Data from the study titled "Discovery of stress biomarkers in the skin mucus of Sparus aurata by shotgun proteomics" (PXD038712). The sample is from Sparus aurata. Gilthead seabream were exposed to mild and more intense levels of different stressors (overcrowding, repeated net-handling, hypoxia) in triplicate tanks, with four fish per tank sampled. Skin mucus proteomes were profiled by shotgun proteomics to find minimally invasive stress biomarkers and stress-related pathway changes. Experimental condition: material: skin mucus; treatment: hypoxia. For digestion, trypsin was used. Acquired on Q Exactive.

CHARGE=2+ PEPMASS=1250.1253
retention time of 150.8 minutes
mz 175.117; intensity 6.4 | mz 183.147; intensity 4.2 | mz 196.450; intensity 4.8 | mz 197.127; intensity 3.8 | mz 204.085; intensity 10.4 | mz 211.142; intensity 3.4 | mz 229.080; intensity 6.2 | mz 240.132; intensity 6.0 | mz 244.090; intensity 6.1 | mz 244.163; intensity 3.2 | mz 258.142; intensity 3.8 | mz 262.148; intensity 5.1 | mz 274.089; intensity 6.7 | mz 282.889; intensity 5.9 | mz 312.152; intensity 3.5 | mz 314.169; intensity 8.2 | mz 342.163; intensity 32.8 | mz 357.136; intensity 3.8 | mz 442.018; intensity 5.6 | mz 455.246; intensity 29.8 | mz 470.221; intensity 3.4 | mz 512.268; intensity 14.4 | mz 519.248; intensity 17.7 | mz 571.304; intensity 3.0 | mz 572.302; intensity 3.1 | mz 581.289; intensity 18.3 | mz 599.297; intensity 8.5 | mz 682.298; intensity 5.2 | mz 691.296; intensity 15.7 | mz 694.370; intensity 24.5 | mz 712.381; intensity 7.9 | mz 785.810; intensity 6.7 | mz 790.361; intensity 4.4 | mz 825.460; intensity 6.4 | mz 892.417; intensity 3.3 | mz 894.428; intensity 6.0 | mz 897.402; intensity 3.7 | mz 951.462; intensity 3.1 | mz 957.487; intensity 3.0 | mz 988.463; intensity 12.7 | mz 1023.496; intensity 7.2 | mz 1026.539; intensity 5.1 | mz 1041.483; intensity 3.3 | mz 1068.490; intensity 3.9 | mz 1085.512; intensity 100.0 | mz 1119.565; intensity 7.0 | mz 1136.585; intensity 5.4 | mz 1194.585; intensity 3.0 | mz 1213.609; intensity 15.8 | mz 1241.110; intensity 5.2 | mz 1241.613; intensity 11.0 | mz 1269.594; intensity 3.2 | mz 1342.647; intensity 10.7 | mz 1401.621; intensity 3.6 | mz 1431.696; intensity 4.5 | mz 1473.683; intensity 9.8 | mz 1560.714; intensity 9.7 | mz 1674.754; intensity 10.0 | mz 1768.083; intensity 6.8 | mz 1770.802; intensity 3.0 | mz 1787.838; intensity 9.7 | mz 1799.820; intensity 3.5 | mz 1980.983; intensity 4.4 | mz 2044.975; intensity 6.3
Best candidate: (ac)-ADLLGSILNSMEKPPTVGDQESR
ID confidence: secure
Precursor error: +1.5 ppm
Matched intensity: 78%
Backbone bonds with an ion: 18 of 22
Protein: Sperm-associated antigen 7 homolog (SPAG7, A0A671YT78)
Order not shown by the fragments: A1-D2, P15-T16, G18-D19, Q20-E21
Peak assignments: y10 (1085.512); b3 (342.163); b4 (455.246); b7-H2O (694.370); b6-H2O (581.289); y4 (519.248); y11 (1213.609); y6 (691.296); b5 (512.268); y9 (988.463); prec-NH3^2 (1241.613); y12 (1342.647); y15 (1674.754); y13 (1473.683); y16 (1787.838); y14 (1560.714); b6 (599.297); a3 (314.169); b7 (712.381); y1 (175.117); b8 (825.460); y19 (2044.975); b2 (229.080); DQ internal (244.090); EK-H2O internal (240.132); y16^2 (894.428); prec-H2O^2 (1241.110); b10 (1026.539); y2 (262.148); b19 (1980.983); y7 (790.361); y10-NH3 (1068.490); EK internal (258.142); PTVGD internal (470.221); b12-NH3 (1269.594); y16-NH3 (1770.802); a6 (571.304)